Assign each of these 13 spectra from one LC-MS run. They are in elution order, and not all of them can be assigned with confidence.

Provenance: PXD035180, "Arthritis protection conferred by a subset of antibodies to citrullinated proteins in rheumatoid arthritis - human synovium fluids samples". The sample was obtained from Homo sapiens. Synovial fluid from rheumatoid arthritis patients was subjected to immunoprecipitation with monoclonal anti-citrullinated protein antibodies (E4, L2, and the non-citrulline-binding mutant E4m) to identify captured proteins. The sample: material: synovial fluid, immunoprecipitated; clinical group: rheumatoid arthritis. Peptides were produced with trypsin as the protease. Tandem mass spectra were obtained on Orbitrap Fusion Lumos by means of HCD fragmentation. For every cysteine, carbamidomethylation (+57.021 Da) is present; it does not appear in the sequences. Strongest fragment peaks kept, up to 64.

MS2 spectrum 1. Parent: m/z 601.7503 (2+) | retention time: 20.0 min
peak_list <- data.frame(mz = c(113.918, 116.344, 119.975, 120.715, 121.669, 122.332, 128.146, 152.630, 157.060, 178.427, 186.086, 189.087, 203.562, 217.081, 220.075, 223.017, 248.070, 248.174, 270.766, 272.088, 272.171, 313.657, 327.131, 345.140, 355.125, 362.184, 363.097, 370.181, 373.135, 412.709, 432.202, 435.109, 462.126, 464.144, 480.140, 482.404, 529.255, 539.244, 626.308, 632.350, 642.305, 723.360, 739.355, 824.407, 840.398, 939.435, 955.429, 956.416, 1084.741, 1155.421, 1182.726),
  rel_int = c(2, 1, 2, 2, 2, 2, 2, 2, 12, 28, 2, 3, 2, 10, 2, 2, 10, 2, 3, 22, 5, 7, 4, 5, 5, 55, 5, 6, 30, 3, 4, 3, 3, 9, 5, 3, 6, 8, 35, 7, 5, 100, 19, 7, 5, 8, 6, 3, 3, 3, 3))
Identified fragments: no ion series assigned
Interpretation: unassigned

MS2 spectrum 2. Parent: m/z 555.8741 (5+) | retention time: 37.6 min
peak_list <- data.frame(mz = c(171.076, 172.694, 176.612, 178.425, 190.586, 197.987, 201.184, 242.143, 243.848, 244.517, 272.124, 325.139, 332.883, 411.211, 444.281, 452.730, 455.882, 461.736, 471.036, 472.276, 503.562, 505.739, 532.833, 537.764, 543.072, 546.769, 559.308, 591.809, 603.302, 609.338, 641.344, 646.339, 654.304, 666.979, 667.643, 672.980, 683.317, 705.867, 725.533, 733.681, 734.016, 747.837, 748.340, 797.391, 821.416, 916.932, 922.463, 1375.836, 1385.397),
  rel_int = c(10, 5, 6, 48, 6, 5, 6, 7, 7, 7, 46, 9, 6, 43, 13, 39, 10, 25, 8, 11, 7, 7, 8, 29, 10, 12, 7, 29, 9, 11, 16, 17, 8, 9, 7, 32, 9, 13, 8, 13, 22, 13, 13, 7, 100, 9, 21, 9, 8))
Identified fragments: b(17)^3 672.980; y(11)^2 591.809; y(6) 646.339; y(12)^2 641.344; y(13)^2 705.867; b(12)^2+i 748.340; y(4) 444.281; b(12)^2 747.837; b(11)^3 455.882; b(11)^2 683.317; b(10)^2 603.302; y(5) 559.308
Interpretation: ADYEKHKVYACEVTHQGLSS[Formyl]PVTK
Estimated confidence: 30%
Competing matches: ADYEKHKVYACEVTHQGLSSPVT[Formyl]K (5%); anything else (65%)

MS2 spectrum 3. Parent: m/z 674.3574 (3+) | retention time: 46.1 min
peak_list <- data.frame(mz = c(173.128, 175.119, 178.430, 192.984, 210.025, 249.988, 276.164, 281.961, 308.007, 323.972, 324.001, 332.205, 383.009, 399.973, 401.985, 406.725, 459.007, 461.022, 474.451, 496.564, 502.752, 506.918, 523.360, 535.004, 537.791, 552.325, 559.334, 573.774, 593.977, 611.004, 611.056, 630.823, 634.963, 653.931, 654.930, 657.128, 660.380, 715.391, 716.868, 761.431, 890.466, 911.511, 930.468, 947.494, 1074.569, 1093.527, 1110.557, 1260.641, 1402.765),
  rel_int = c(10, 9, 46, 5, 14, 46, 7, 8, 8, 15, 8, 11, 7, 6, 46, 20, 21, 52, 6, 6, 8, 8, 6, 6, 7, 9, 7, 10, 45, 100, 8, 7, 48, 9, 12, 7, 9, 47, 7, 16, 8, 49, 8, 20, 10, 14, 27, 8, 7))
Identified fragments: b(8) 911.511; b(6) 715.391; y(9) 1110.557; y(8) 947.494; b(7)^2 406.725; y(6) 761.431; y(9)-NH3 1093.527; y(2) 332.205; b(9) 1074.569; y(5) 660.380; y(1) 175.119; b(5) 552.325; b(11) 1260.641; y(7) 890.466; y(8)-NH3 930.468; b(11)^2 630.823; y(4) 559.334; b(9)^2 537.791
Interpretation: RPALNYPVYGETTQVR[Deamidated]R
Estimated confidence: 80%
Competing matches: RPALNYPVYGETTQVRR[Deamidated] (10%)

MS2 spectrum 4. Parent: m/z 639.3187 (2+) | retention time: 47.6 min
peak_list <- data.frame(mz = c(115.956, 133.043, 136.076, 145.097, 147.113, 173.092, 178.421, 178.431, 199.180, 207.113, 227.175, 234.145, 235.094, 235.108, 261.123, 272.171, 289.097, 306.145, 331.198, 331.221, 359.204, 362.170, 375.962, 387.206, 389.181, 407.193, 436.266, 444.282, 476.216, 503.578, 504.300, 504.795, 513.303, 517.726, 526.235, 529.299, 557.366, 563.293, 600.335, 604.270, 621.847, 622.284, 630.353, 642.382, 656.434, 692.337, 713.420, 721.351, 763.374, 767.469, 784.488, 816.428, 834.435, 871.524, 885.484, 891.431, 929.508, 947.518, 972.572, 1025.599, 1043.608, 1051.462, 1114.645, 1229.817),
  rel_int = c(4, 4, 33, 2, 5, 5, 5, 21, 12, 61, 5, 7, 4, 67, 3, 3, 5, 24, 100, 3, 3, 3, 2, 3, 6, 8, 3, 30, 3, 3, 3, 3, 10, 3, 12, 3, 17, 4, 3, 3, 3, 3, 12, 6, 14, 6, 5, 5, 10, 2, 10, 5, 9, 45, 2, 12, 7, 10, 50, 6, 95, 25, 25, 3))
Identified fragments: y(9) 1051.462; y(9)^2 526.235; y(8) 891.431; a(2) 199.180; y(7) 763.374; y(6) 692.337; b(2) 227.175; imm(C(cam)) 133.043; y(5) 563.293; b(3) 387.206; y(3) 359.204; y(2) 272.171; y(9)-NH3^2 517.726
Interpretation: LICQAT[Formyl]GFSPR
Estimated confidence: 40%
Competing matches: anything else (60%)

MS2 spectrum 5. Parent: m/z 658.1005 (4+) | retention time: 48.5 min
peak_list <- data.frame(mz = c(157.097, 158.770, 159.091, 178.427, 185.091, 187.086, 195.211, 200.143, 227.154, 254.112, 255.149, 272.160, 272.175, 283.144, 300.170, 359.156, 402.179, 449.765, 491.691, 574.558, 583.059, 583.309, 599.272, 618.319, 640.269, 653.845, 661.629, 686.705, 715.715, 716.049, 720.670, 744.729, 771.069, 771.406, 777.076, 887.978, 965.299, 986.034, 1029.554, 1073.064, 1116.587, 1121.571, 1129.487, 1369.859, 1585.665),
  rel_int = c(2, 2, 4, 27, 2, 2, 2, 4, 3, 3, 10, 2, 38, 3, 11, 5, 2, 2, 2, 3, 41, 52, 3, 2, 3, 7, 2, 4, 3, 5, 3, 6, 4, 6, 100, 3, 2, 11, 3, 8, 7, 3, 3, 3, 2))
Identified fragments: y(23)^3 777.076; y(23)^4+i 583.309; y(23)^4 583.059; a(2) 272.175; b(2) 300.170; y(19)^2 986.034; y(21)^2 1073.064; y(22)^2 1116.587; y(22)^3 744.729; y(21)^3+i 716.049; int(PSSS) 359.156; imm(W) 159.091; y(20)^3 686.705; y(17)^2 887.978; y(20)^2 1029.554; y(21)^3 715.715; int(PS-CO) 157.097; int(PS) 185.091
Interpretation: WLPSSSPVTGYRVTTTPKNGPGPTK via the M+1 peak
Estimated confidence: 90%
Competing matches: n/a

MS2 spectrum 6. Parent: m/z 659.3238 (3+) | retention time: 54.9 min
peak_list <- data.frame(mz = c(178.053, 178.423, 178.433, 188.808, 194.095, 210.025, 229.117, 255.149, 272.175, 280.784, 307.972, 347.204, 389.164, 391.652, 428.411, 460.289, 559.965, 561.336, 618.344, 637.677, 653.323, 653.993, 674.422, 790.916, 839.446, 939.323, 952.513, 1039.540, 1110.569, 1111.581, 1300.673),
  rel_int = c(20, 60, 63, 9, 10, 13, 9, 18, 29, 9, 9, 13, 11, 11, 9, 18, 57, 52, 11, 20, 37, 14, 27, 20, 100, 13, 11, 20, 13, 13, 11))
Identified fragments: y(5) 561.336; precursor-H2O^3 653.323; y(6) 674.422; y(9) 1039.540; y(4) 460.289; y(3) 347.204; y(10)+i 1111.581; y(10) 1110.569; y(8) 952.513
Interpretation: QSNNKYMASS[Formyl]YLTLTAR
Estimated confidence: 35%
Competing matches: anything else (65%)

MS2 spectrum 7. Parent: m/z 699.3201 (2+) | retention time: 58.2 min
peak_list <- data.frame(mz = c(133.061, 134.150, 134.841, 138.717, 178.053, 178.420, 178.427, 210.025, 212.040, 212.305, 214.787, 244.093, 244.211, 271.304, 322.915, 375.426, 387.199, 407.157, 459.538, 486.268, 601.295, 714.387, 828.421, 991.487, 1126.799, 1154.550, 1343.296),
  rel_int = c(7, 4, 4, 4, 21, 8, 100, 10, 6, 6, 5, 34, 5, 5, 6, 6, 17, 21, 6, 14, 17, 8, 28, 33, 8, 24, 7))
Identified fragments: b(2) 244.093; y(8) 991.487; y(7) 828.421; y(9) 1154.550; b(3) 407.157; y(5) 601.295; y(3) 387.199; y(4) 486.268
Interpretation: DQYYNIDVPS[Formyl]R
Estimated confidence: 85%
Competing matches: anything else (15%)

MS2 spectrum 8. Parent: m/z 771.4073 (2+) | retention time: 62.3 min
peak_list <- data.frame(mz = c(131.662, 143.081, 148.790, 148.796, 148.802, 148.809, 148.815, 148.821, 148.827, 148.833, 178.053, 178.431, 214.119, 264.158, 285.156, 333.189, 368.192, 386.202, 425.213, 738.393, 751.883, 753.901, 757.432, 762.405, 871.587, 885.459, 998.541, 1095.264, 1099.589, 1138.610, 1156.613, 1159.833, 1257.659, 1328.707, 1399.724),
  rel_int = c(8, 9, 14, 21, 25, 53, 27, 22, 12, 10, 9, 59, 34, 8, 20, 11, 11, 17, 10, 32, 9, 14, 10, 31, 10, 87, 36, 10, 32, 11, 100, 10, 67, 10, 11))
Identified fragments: y(10) 1156.613; y(7) 885.459; y(11) 1257.659; y(8) 998.541; b(3) 214.119; y(9) 1099.589; y(6) 738.393; precursor-H2O^2 762.405; b(4) 285.156; b(5) 386.202; y(10)-H2O 1138.610; y(3) 333.189; b(5)-H2O 368.192; y(13) 1399.724; b(6)-H2O 425.213; y(12) 1328.707; b(2) 143.081
Interpretation: AAAATGTIFTFR[Deamidated]SAR
Estimated confidence: 90%
Competing matches: n/a

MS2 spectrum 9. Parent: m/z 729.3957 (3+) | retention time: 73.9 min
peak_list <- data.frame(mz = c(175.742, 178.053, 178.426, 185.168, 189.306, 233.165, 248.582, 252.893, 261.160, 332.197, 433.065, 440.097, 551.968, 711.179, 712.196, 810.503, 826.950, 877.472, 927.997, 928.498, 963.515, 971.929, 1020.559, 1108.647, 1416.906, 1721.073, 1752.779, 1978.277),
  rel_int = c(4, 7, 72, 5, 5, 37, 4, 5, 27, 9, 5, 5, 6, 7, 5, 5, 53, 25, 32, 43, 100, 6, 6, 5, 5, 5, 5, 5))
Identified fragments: y(17)^2 963.515; y(14)^2 826.950; y(16)^2+i 928.498; a(2) 233.165; y(16)^2 927.997; b(2) 261.160; y(15)^2 877.472; b(3) 332.197
Interpretation: FLATTPNSLLVSW[Dioxidation]QPPRAR
Estimated confidence: 30%
Competing matches: anything else (70%)

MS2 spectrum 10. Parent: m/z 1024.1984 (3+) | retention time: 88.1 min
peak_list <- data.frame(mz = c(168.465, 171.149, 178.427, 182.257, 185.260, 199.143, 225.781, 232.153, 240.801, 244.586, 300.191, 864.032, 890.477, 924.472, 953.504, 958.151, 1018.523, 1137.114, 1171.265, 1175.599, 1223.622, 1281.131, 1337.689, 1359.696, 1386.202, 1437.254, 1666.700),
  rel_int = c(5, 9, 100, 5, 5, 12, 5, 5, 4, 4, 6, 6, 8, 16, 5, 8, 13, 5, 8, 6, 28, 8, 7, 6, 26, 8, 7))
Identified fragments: y(22)^2 1223.622; y(25)^2 1386.202; y(25)^3 924.472; precursor-NH3^3 1018.523; b(2) 199.143; a(2) 171.149; y(26)^3 958.151; y(7) 890.477; y(23)^2 1281.131; y(24)^2 1337.689; y(12) 1359.696; b(3) 300.191; b(18)-H2O^2 953.504
Interpretation: VVTPLS[Formyl]PPTNLHLEANPDTGVLTVSWER
Estimated confidence: 40%
Competing matches: anything else (60%)

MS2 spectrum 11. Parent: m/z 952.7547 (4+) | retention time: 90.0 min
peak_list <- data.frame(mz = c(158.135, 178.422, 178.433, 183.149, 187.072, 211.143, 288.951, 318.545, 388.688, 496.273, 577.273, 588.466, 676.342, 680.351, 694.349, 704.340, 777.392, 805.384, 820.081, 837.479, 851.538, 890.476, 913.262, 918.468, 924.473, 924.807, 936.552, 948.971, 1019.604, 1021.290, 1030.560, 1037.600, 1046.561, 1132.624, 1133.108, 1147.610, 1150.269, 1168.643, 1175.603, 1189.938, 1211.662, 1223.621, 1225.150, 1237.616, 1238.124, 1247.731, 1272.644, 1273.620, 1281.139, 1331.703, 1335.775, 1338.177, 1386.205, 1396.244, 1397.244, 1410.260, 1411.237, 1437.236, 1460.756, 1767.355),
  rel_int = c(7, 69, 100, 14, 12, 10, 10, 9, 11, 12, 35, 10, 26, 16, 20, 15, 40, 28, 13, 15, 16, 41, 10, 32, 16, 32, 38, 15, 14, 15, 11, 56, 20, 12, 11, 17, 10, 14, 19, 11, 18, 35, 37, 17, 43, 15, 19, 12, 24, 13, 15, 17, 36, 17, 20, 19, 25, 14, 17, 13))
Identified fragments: b(10) 1037.600; y(7) 890.476; y(6) 777.392; b(9) 936.552; b(23)^2 1225.150; y(25)^2 1386.205; y(22)^2 1223.621; y(4) 577.273; y(25)^3+i 924.807; y(5) 676.342; y(23)^2 1281.139; y(9) 1046.561; y(10) 1147.610; y(25)^3 924.473; y(12)^2 680.351; b(8) 837.479; b(12) 1247.731; b(10)-H2O 1019.604; int(PI-CO) 183.149; b(21)^2 1132.624; b(2) 187.072; b(5) 496.273; int(PI) 211.143
Interpretation: DAPIVNKVVTPLS[Formyl]PPTNLHLEANPDTGVLTVSWER
Estimated confidence: 25%
Competing matches: DAPIVNKVVTPLSPPT[Formyl]NLHLEANPDTGVLTVSWER (10%); anything else (65%)

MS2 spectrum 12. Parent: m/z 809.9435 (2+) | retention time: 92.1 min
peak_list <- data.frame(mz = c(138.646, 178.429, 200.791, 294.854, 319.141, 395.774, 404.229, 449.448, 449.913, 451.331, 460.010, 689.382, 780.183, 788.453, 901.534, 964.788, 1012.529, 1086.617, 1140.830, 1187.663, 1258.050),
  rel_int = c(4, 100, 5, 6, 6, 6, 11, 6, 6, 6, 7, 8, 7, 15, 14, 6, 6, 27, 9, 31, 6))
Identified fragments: y(12) 1187.663; y(11) 1086.617; y(8) 788.453; y(9) 901.534; y(7) 689.382; b(4) 319.141
Interpretation: GFGGLTGQIVAALS[Formyl]TAK
Estimated confidence: 25%
Competing matches: GFGGLTGQIVAALST[Formyl]AK (15%); anything else (60%)

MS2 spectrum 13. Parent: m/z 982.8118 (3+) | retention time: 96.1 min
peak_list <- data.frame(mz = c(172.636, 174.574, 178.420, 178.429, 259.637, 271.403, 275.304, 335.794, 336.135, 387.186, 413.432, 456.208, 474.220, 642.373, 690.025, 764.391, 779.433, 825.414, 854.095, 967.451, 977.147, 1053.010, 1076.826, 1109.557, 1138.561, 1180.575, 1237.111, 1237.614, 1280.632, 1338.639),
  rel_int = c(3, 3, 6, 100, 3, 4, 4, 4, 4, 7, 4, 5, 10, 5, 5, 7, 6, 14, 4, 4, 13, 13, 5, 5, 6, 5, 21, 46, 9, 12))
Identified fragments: y(22)^2+i 1237.614; y(22)^2 1237.111; y(18)^2 1053.010; precursor-NH3^3 977.147; b(5) 474.220; y(23)^2 1280.632; b(4) 387.186; y(13)^2 764.391; y(6) 779.433; b(5)-H2O 456.208; y(19)^2 1109.557; y(5) 642.373
Interpretation: TGLDSPTGIDFSDITANS[Formyl]FTVHWIAPR
Estimated confidence: 20%
Competing matches: TGLDSPTGIDFSDITANSFT[Formyl]VHWIAPR (10%); TGLDSPTGIDFSDIT[Formyl]ANSFTVHWIAPR (10%); anything else (60%)